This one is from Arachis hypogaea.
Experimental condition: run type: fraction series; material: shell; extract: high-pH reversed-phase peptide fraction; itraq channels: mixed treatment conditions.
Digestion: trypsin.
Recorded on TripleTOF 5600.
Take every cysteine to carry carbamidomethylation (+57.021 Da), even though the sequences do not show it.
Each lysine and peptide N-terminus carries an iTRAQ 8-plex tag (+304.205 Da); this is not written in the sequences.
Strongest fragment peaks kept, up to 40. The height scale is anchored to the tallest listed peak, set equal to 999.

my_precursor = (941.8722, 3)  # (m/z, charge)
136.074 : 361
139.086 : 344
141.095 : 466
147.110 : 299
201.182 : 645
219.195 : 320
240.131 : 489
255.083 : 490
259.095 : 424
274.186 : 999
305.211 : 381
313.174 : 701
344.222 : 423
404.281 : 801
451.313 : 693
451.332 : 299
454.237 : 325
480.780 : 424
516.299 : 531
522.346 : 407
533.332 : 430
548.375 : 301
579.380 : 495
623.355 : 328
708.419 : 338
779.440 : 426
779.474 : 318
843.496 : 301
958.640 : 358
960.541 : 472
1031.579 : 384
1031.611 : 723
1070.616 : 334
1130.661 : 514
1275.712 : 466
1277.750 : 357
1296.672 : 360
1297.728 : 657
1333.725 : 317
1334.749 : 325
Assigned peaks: 305.211 is intact tag; 404.281 is b1; 451.313 is y1; 522.346 is y2; 533.332 is b2; 579.380 is y3; 708.419 is y4; 843.496 is b6-H2O; 1031.611 is b8; 1130.661 is b9; 1277.750 is b10; 1334.749 is b11
Plausible peptides: {"VEAGSIVAVFGLGTVGLAVAEGAK": "90%"}
Formula: C114[13C]14H215N31[15N]2O37 | Precursor error: -14.8 ppm | Bonds covered: 10 of 23